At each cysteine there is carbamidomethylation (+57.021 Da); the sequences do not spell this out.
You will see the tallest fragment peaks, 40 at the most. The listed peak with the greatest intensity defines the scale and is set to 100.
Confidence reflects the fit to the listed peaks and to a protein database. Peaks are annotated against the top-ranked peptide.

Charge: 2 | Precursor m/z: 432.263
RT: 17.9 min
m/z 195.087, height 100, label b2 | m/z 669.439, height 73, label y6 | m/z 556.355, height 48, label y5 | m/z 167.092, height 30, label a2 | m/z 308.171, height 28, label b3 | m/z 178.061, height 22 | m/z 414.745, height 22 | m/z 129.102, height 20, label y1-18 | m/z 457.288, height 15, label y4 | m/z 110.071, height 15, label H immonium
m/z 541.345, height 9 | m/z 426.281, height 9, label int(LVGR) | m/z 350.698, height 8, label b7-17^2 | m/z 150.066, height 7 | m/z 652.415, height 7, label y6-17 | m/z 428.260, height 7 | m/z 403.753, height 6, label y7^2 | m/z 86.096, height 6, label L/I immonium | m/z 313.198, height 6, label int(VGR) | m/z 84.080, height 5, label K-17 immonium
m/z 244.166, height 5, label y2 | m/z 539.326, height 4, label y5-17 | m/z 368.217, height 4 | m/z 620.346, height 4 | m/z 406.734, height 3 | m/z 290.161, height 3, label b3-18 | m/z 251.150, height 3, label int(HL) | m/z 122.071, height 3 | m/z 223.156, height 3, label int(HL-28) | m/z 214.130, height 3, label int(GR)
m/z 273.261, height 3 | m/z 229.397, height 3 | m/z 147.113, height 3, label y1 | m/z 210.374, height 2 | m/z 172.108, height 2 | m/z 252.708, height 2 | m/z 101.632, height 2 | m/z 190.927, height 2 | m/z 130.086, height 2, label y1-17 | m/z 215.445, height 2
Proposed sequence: GHLVGRPK
Match confidence: 99%
Elemental formula: C38H66N14O9 | Matched intensity: 80% | Cleavages seen: 6 of 7 | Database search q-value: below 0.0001 | Species: Prevotella intermedia | Measured neutral mass: 862.511 Da | Order not fixed by the main ion series: G5-R6

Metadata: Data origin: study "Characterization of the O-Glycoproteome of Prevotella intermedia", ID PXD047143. The biological source of the sample is Prevotella intermedia ATCC 25611 = DSM 20706. Sample conditions: strain: ATCC 25611. Proteolysis: trypsin. Instrument for these spectra: Orbitrap Fusion Lumos.